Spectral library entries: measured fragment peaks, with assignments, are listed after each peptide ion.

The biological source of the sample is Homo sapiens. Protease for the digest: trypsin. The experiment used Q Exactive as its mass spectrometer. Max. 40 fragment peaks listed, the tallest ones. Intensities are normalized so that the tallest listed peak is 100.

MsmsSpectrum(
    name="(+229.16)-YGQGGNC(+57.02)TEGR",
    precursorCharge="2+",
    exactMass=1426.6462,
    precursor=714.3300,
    peaks=[
    (230.170,100,"tag ion"),
    (175.118,27,"y1"),
    (1035.424,21,"y10"),
    (188.159,20),
    (158.092,19,"y1-17"),
    (232.140,18,"y2"),
    (115.086,17),
    (474.330,14),
    (176.159,14),
    (365.238,14,"a1"),
    (116.070,13),
    (1269.529,12),
    (112.087,12,"immonium R-17"),
    (806.394,11,"b6"),
    (276.165,10),
    (650.337,10),
    (157.108,9,"y1-18"),
    (473.328,9),
    (635.336,9,"b4"),
    (667.290,8),
    (136.075,8,"immonium Y"),
    (241.368,8),
    (361.183,8,"y3"),
    (692.360,8,"b5"),
    (1022.239,8),
    (200.501,7),
    (142.199,7),
    (121.940,7),
    (237.923,7),
    (393.231,7,"b1"),
    (550.322,6,"a3"),
    (162.862,6),
    (111.074,6),
    (342.804,6),
    (306.022,6)
]
)
Assignment confidence: firm, 99%

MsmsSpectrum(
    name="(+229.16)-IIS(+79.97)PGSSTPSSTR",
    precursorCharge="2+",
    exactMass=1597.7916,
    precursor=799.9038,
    peaks=[
    (230.170,100,"tag ion"),
    (343.254,53,"b1"),
    (525.359,43,"b3-98"),
    (315.259,43,"a1"),
    (976.467,42,"y10"),
    (750.913,41,"precursor-98^2"),
    (759.918,23),
    (1158.572,22,"y12-98"),
    (1343.694,19),
    (175.119,18,"y1"),
    (547.283,16,"y5"),
    (456.337,16,"b2"),
    (1342.694,15),
    (530.256,15,"y5-17"),
    (188.159,11),
    (1045.489,10,"y11-98"),
    (543.369,10),
    (1176.582,8),
    (167.081,8),
    (1361.704,8),
    (176.159,8),
    (741.909,7),
    (1063.499,7),
    (158.092,6,"y1-17"),
    (1325.678,6),
    (954.545,6,"b8-98"),
    (1271.662,6),
    (735.361,6,"y7"),
    (958.456,5,"y10-18"),
    (1360.704,5),
    (175.156,5),
    (766.465,5,"b6-98"),
    (428.342,5,"a2"),
    (932.437,5),
    (879.415,5,"y9"),
    (259.139,4,"y2-17"),
    (853.493,4,"b7-98"),
    (248.180,4),
    (679.432,4,"b5-98"),
    (936.534,4)
]
)
Assignment confidence: firm, 99%

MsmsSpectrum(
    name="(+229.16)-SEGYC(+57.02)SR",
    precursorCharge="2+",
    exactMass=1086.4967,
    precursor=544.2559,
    peaks=[
    (230.170,100,"tag ion"),
    (503.266,61,"b3"),
    (175.119,54,"y1"),
    (136.076,52,"immonium Y"),
    (158.092,47,"y1-17"),
    (638.334,44,"a4"),
    (929.373,42),
    (642.266,38,"y5"),
    (666.329,34,"b4"),
    (133.043,34,"immonium C(cam)"),
    (367.229,31),
    (376.275,30),
    (446.245,28,"b2"),
    (176.159,23),
    (188.159,23),
    (110.071,19),
    (405.154,19,"y3-17"),
    (112.087,18,"immonium R-17"),
    (115.087,16),
    (912.349,15),
    (116.070,15),
    (798.362,15),
    (333.187,14),
    (170.121,14),
    (858.339,13),
    (262.150,12,"y2"),
    (317.202,12,"b1"),
    (210.025,12),
    (735.352,10),
    (339.234,10),
    (212.041,10),
    (116.016,9),
    (113.071,9),
    (289.207,9,"a1"),
    (157.060,8),
    (220.074,8),
    (245.124,7,"y2-17"),
    (771.309,7,"y6"),
    (181.096,7),
    (501.287,7)
]
)
Assignment confidence: firm, 99%

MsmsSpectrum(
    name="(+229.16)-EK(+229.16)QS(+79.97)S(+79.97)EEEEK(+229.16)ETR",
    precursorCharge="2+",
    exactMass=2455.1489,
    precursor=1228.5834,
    peaks=[
    (1130.601,100),
    (230.170,51,"tag ion"),
    (1139.607,51),
    (276.166,21,"y2"),
    (762.463,18,"y4"),
    (716.467,14,"b2"),
    (1121.599,13),
    (2103.073,13),
    (359.213,12,"b1"),
    (816.532,12,"a3"),
    (844.526,11,"b3"),
    (1416.681,11),
    (175.118,11,"y1"),
    (891.509,11,"y5"),
    (913.550,11,"b4-98"),
    (1100.585,10),
    (1052.041,9),
    (982.572,8),
    (1020.553,8,"y6"),
    (2102.061,8),
    (1109.590,8),
    (175.156,7),
    (1148.616,7),
    (188.159,7),
    (1149.589,7,"y7"),
    (331.217,7,"a1"),
    (2121.092,7),
    (1131.583,7,"y7-18"),
    (2086.046,6),
    (873.496,6,"y5-18"),
    (1260.620,6,"y8-18"),
    (1347.659,6,"y9-98"),
    (1043.546,6),
    (688.473,6,"a2"),
    (1051.544,5),
    (159.133,5),
    (733.494,5),
    (951.497,5),
    (230.159,5),
    (1115.589,5)
]
)
Assignment confidence: firm, 99%

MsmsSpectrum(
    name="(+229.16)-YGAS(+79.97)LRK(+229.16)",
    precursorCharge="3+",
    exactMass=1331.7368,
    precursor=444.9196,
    peaks=[
    (230.170,100,"tag ion"),
    (359.028,61),
    (439.257,52),
    (540.328,48),
    (376.275,38,"y1"),
    (412.260,36,"precursor-98^3"),
    (338.204,29),
    (539.325,25),
    (450.254,25,"b2"),
    (924.533,22),
    (167.055,22),
    (521.291,22,"b3"),
    (136.075,21,"immonium Y"),
    (515.349,16,"y2-17"),
    (722.392,15),
    (493.296,14,"a3"),
    (920.520,14),
    (393.233,13,"b1"),
    (323.233,12,"y3^2"),
    (675.401,12),
    (225.042,10),
    (365.238,10,"a1"),
    (590.312,10,"b4-98"),
    (186.153,9),
    (175.118,9),
    (342.997,8),
    (531.815,8),
    (149.045,8),
    (825.512,8),
    (503.305,8),
    (110.096,7),
    (155.118,7),
    (421.774,7,"y6-98^2"),
    (418.262,7),
    (210.122,7),
    (907.506,7),
    (549.334,7),
    (115.086,6),
    (720.372,6),
    (283.176,6)
]
)
Assignment confidence: firm, 98%

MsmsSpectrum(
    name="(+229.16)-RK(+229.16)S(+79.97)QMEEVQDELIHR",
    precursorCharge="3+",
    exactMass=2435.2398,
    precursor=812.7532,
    peaks=[
    (230.170,100,"tag ion"),
    (175.119,97,"y1"),
    (110.071,97,"immonium H"),
    (780.093,72,"precursor-98^3"),
    (667.388,71,"y5"),
    (836.447,45,"b10-98^2"),
    (786.098,43),
    (900.968,37,"b11-98^2"),
    (1092.579,36),
    (406.779,35,"b3-98^2"),
    (295.151,27,"y2-17"),
    (376.276,27),
    (252.145,26),
    (538.345,25,"y4"),
    (665.369,25,"b7-98^2"),
    (845.451,22),
    (473.328,21),
    (774.420,20),
    (155.126,20),
    (248.181,20),
    (957.511,18,"b12-98^2"),
    (173.149,18),
    (1083.568,18),
    (909.974,18),
    (1091.577,17),
    (312.178,17,"y2"),
    (344.248,16),
    (600.849,16,"b6-98^2"),
    (386.272,16,"b1"),
    (1009.540,15,"y8"),
    (651.373,15),
    (155.093,14),
    (892.457,14,"y7-18"),
    (470.808,13,"b4-98^2"),
    (522.331,13),
    (966.514,12),
    (158.092,12,"y1-17"),
    (358.271,12),
    (782.413,12,"y6"),
    (1138.577,12,"y9")
]
)
Assignment confidence: firm, 99%